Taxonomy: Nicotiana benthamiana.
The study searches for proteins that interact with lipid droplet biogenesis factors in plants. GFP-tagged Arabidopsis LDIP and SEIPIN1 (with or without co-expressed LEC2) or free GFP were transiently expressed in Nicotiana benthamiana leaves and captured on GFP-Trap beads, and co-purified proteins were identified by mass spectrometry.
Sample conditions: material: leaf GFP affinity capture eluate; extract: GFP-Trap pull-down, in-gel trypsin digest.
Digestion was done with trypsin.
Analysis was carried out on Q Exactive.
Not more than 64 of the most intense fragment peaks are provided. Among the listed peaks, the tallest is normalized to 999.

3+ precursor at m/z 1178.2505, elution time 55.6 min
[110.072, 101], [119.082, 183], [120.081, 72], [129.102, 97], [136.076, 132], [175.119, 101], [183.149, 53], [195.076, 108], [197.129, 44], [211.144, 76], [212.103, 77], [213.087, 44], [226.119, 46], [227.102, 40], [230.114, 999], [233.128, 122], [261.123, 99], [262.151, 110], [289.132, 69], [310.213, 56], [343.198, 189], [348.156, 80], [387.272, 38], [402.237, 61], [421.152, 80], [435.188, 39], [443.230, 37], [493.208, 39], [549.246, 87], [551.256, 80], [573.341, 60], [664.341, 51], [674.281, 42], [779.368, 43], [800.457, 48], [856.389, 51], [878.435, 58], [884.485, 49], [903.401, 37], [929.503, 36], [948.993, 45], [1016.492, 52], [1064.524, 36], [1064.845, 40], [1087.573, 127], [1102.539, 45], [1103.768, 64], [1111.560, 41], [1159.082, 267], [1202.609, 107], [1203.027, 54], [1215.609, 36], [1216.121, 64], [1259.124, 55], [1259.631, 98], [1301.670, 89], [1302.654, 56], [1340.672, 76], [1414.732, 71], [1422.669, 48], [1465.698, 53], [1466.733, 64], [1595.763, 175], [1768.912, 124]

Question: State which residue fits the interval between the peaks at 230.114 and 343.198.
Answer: For a gap of 113.084, the match is leucine or isoleucine (L/I), with residue mass 113.084.

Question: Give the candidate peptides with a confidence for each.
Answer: TQLPYSYYSLPYC(+57.02)KPEQIVDSAENLGEVLR (confidence 0.99)

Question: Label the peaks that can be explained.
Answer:
* 136.076 = imm. Y
* 175.119 = y1
* 183.149 = internal LP-CO
* 211.144 = internal LP
* 212.103 = b2-H2O
* 213.087 = b2-NH3
* 227.102 = internal PE
* 230.114 = b2
* 233.128 = internal PY-CO
* 261.123 = internal PY
* 289.132 = internal C(+57.02)K
* 343.198 = b3
* 348.156 = internal PYS
* 387.272 = y3
* 421.152 = internal PYC(+57.02)
* 549.246 = internal PYC(+57.02)K
* 573.341 = y5
* 674.281 = internal PYSYY
* 800.457 = y7
* 929.503 = y8
* 948.993 = y17 2+
* 1016.492 = b8
* 1087.573 = y10
* 1159.082 = y20 2+
* 1202.609 = y11
* 1215.609 = y21 2+
* 1216.121 = y21 2+ iso1
* 1259.124 = y22 2+
* 1259.631 = y22 2+ iso1
* 1301.670 = y12
* 1340.672 = y23 2+
* 1414.732 = y13
* 1465.698 = y25 2+
* 1595.763 = y27 2+
* 1768.912 = y16

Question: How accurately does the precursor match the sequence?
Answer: m/z calculated: 1178.2483. Resulting error: +1.8 ppm.